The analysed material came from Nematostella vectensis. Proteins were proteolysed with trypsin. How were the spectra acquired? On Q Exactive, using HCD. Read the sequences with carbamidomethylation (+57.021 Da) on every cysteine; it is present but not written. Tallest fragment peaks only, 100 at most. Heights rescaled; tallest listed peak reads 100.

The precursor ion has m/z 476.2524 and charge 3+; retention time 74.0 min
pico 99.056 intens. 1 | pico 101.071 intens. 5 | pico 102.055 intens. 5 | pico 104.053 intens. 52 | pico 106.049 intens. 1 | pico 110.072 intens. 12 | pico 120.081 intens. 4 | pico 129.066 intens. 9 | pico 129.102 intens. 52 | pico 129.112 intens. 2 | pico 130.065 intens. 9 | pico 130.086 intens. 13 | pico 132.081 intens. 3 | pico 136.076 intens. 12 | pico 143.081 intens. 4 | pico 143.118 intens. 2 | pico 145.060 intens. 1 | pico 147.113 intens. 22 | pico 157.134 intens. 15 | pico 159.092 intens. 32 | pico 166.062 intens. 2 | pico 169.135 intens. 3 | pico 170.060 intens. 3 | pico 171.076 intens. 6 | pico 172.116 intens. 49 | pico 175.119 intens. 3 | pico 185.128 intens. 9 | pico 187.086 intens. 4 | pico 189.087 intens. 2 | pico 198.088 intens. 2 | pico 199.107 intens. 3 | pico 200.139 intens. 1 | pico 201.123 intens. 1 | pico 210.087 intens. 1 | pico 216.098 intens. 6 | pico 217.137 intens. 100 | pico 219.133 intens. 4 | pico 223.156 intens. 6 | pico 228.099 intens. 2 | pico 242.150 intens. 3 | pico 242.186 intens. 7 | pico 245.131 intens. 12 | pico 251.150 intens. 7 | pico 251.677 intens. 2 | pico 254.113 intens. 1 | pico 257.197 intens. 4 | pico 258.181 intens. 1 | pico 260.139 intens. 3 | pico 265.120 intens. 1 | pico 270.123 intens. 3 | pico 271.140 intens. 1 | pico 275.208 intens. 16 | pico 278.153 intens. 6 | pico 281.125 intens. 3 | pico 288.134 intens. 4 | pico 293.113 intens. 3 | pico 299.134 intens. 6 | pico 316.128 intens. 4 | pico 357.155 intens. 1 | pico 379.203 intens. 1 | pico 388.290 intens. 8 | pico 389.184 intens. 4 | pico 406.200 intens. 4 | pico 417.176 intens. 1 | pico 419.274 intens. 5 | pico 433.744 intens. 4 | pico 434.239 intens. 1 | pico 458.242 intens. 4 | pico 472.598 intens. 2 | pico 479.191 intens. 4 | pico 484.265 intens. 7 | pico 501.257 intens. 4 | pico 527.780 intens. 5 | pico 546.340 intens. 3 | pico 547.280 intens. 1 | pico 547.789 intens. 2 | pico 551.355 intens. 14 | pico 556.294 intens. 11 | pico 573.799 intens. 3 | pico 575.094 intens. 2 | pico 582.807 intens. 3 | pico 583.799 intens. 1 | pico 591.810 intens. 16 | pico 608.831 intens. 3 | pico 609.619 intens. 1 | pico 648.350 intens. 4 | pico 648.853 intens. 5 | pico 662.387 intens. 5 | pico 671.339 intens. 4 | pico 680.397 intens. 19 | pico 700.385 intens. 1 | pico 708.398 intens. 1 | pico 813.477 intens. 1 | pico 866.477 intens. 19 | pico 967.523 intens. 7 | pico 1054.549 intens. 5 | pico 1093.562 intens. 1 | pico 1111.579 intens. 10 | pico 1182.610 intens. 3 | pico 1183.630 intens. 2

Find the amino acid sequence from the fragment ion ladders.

The precursor is at m/z 476.2524, its charge is 3+, and its neutral mass is 1425.735 Da.

Starting from water plus a proton (19.018), the y series reads from the C-terminus:
y1 147.113: +128.095 = K
y2 275.208: +128.095 = K
y3 388.290: +113.082 = L/I
y4 551.355: +163.065 = Y
y5 680.397: +129.042 = E
y6 866.477: +186.080 = W
y7 967.523: +101.046 = T
y8 1054.549: +87.026 = S
y9 1111.579: +57.030 = G
y10 1182.610: +71.031 = A
From: last y ion; to: whole peptide (MH+); difference: 244.13 = perhaps F + P, or L/I + M (order unknown)

From these steps alone: <gap 244.13>AGSTWEYLKK. L is written for L/I.

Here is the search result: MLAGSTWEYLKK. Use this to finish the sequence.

Gap 244.13 -> ML (244.125)
Whole peptide: calculated 1425.733 Da, measured 1425.735.

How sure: high
Labelled peaks: y1 147.113; y2 275.208; y3 388.290; y4 551.355; y5 680.397; y6 866.477; y6++ 433.744; y7 967.523; y7++ 484.265; y8 1054.549; y8++ 527.780; y9 1111.579; y9++ 556.294; y10 1182.610; y10++ 591.810; y11++ 648.350; b2 245.131; y1-H2O 129.102; y1-NH3 130.086; y2-H2O 257.197; y2-NH3 258.181; y5-H2O 662.387; y9-H2O 1093.562; y10-H2O++ 582.807; a2 217.137; AG-CO internal 101.071; AG internal 129.066; GS internal 145.060; LA-CO internal 157.134; ST-H2O internal 171.076; LA internal 185.128; ST internal 189.087; AGS-H2O internal 198.088; AGS internal 216.098; LAG internal 242.150; LK internal 242.186; TW-CO internal 260.139; EY-CO internal 265.120; TW-H2O internal 270.123; TW internal 288.134; EY internal 293.113; WE internal 316.128; EYL internal 406.200; TWE internal 417.176; WEY internal 479.191; E immonium 102.055; M immonium 104.053; Y immonium 136.076; W immonium 159.092; y11++ isotope 648.853